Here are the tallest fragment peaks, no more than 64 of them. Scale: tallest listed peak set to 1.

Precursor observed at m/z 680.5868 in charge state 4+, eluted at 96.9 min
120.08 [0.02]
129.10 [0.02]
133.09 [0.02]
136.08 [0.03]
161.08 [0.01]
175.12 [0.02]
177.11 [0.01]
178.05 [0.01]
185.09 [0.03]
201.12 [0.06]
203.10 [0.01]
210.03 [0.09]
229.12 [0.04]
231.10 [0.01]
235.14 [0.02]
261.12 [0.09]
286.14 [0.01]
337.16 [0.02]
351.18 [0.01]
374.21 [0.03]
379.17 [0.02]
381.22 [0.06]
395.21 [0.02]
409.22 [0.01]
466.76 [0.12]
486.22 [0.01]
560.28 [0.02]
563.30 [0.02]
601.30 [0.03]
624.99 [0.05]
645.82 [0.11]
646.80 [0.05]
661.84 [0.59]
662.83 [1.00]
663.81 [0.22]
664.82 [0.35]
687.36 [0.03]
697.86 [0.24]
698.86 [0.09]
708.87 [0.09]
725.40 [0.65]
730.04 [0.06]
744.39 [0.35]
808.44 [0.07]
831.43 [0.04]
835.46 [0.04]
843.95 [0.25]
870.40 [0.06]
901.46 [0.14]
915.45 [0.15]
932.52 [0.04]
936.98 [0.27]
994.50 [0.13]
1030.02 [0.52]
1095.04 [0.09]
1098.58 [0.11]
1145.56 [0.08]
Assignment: VETTTEADADAKAVQAADAGRAW[Dioxidation]LAR
Conf.: long shot
Competing matches: none found
Measured neutral mass: 2718.318 Da
Fragment annotation:
175.12  y1
932.52  y8
466.76  y8^2+
708.87  y13^2+
744.39  y14^2+
808.44  y15^2+
843.95  y16^2+
901.46  y17^2+
601.30  y17^3+
936.98  y18^2+
624.99  y18^3+
994.50  y19^2+
1030.02  y20^2+
730.04  y21^3+
229.12  b2
560.28  y4-NH3
201.12  a2

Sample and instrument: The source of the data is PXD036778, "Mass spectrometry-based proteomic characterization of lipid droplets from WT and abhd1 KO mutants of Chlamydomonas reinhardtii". Sample source (organism): Chlamydomonas reinhardtii. Lipid droplets isolated by sucrose gradient flotation from French-press lysed N-starved cells, detergent and salt washed, trypsin digested, nanoLC-MS/MS on Q Exactive HF, label-free. Sample conditions: material: isolated lipid droplets; treatment: nitrogen starvation; genotype: abhd1-1 knockout. The protein sample was treated with trypsin for digestion. Instrument: Q Exactive HF.